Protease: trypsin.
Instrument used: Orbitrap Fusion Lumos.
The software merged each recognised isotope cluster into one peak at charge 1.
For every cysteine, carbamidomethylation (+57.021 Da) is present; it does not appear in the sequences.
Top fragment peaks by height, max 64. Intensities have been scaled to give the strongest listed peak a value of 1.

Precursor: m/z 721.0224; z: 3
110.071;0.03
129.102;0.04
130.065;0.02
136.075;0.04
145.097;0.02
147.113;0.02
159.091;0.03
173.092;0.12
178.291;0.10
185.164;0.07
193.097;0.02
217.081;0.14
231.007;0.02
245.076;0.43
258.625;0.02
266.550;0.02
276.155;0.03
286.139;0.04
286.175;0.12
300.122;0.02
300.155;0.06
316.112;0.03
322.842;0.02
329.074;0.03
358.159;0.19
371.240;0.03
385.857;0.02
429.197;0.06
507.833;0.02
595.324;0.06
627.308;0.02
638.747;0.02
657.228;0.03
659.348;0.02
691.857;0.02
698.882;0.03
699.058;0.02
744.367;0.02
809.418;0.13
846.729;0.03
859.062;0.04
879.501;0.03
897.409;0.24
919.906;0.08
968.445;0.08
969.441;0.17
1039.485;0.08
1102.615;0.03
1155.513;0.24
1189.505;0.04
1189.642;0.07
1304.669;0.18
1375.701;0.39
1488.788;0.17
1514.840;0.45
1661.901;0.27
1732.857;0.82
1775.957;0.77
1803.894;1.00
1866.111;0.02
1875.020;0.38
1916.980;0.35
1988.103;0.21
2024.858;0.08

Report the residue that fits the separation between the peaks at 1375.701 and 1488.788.
gap=113.087; residue=leucine or isoleucine (L/I); residue mass=113.084

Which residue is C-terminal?
Lysine, K.

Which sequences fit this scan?
DELADEIAN[Deamidated]SSGKGALALEEK
ID confidence: secure
Other candidates: nothing close

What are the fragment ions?
y1: 147.113
y2: 276.155
y11: 1102.615
y12: 1189.642
y12++: 595.324
y13: 1304.669
y14: 1375.701
y15: 1488.788
y16++: 809.418
y17: 1732.857
y18: 1803.894
y19: 1916.980
b2: 245.076
b3: 358.159
b4: 429.197
y1-H2O: 129.102
a2: 217.081
int(LAD): 300.155
int(ADE): 316.112